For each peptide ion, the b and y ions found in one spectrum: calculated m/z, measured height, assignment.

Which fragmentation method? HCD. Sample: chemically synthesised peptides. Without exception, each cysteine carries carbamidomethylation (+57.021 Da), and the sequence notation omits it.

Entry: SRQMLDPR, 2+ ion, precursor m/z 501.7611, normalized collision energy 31
<peak mz="175.119" i="90"/> "y1"; <peak mz="244.140" i="20"/> "b2"; <peak mz="272.172" i="1000"/> "y2"; <peak mz="616.324" i="10"/> "b5"; <peak mz="731.350" i="930"/> "b6"

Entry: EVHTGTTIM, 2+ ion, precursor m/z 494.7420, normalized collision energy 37
<peak mz="150.058" i="1000"/> "y1"; <peak mz="229.118" i="10"/> "b2"; <peak mz="263.142" i="130"/> "y2"; <peak mz="366.177" i="590"/> "b3"; <peak mz="467.225" i="250"/> "b4"
<peak mz="524.246" i="110"/> "b5"; <peak mz="625.294" i="170"/> "b6"; <peak mz="726.342" i="130"/> "b7"; <peak mz="839.426" i="20"/> "b8"

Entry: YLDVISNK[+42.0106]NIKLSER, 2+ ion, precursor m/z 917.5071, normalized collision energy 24
<peak mz="175.119" i="100"/> "y1"; <peak mz="277.155" i="110"/> "b2"; <peak mz="391.194" i="120"/> "y3"; <peak mz="392.182" i="320"/> "b3"; <peak mz="491.250" i="400"/> "b4"
<peak mz="504.278" i="120"/> "y4"; <peak mz="615.844" i="270"/> "y10++"; <peak mz="632.373" i="110"/> "y5"; <peak mz="672.386" i="260"/> "y11++"; <peak mz="721.920" i="270"/> "y12++"
<peak mz="779.433" i="380"/> "y13++"; <peak mz="859.500" i="90"/> "y7"; <peak mz="1143.648" i="150"/> "y9"; <peak mz="1202.642" i="90"/> "b10"; <peak mz="1230.680" i="1000"/> "y10"
<peak mz="1343.764" i="370"/> "y11"

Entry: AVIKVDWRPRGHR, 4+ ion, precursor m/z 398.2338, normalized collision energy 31
<peak mz="171.113" i="240"/> "b2"; <peak mz="175.119" i="720"/> "y1"; <peak mz="260.156" i="20"/> "y6+++"; <peak mz="263.154" i="20"/> "y4++"; <peak mz="284.197" i="20"/> "b3"
<peak mz="311.680" i="10"/> "y5++"; <peak mz="322.183" i="780"/> "y7+++"; <peak mz="360.525" i="40"/> "y8+++"; <peak mz="369.199" i="30"/> "y3"; <peak mz="389.731" i="170"/> "y6++"
<peak mz="393.548" i="380"/> "y9+++"; <peak mz="436.246" i="720"/> "y10+++"; <peak mz="473.941" i="280"/> "y11+++"; <peak mz="482.770" i="870"/> "y7++"; <peak mz="506.964" i="30"/> "y12+++"
<peak mz="525.300" i="50"/> "y4"; <peak mz="540.284" i="550"/> "y8++"; <peak mz="589.818" i="1000"/> "y9++"; <peak mz="626.387" i="40"/> "b6"; <peak mz="653.866" i="440"/> "y10++"
<peak mz="710.408" i="10"/> "y11++"

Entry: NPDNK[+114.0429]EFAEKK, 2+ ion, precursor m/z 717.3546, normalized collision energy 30
<peak mz="147.113" i="160"/> "y1"; <peak mz="212.103" i="100"/> "b2"; <peak mz="275.208" i="250"/> "y2"; <peak mz="327.130" i="60"/> "b3"; <peak mz="404.250" i="70"/> "y3"
<peak mz="475.287" i="90"/> "y4"; <peak mz="554.293" i="110"/> "y8++"; <peak mz="611.807" i="190"/> "y9++"; <peak mz="622.356" i="100"/> "y5"; <peak mz="660.333" i="1000"/> "y10++"
<peak mz="683.311" i="30"/> "b5"; <peak mz="751.398" i="80"/> "y6"; <peak mz="812.353" i="40"/> "b6"; <peak mz="959.422" i="30"/> "b7"; <peak mz="993.536" i="80"/> "y7"
<peak mz="1107.579" i="190"/> "y8"; <peak mz="1159.501" i="80"/> "b9"; <peak mz="1222.606" i="110"/> "y9"

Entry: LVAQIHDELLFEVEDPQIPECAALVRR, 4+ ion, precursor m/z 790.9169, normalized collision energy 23
<peak mz="213.160" i="65"/> "b2"; <peak mz="470.594" i="65"/> "y12+++"; <peak mz="510.280" i="65"/> "b9++"; <peak mz="536.290" i="65"/> "y9++"; <peak mz="566.822" i="65"/> "b10++"
<peak mz="640.356" i="97"/> "b11++"; <peak mz="677.011" i="65"/> "y17+++"; <peak mz="704.877" i="194"/> "b12++"; <peak mz="705.388" i="1000"/> "y12++"; <peak mz="754.411" i="65"/> "b13++"
<peak mz="762.901" i="290"/> "y13++"; <peak mz="818.933" i="32"/> "b14++"; <peak mz="827.422" i="452"/> "y14++"; <peak mz="876.957" i="355"/> "y15++"; <peak mz="906.468" i="32"/> "b8"
<peak mz="941.478" i="226"/> "y16++"; <peak mz="983.503" i="65"/> "y25+++"; <peak mz="1015.012" i="129"/> "y17++"; <peak mz="1016.525" i="65"/> "y26+++"; <peak mz="1019.552" i="161"/> "b9"
<peak mz="1071.554" i="32"/> "y18++"; <peak mz="1132.636" i="194"/> "b10"; <peak mz="1408.747" i="32"/> "b12"

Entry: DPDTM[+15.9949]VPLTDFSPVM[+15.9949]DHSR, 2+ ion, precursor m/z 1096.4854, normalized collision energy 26
<peak mz="399.210" i="105"/> "y3"; <peak mz="576.197" i="263"/> "b5"; <peak mz="675.265" i="790"/> "b6"; <peak mz="759.356" i="105"/> "y13++"; <peak mz="857.393" i="211"/> "y7"
<peak mz="932.932" i="263"/> "y16++"; <peak mz="944.425" i="105"/> "y8"; <peak mz="990.445" i="158"/> "y17++"; <peak mz="1038.972" i="1000"/> "y18++"; <peak mz="1091.494" i="158"/> "y9"
<peak mz="1101.477" i="53"/> "b10"; <peak mz="1206.521" i="53"/> "y10"; <peak mz="1307.568" i="105"/> "y11"; <peak mz="1517.705" i="579"/> "y13"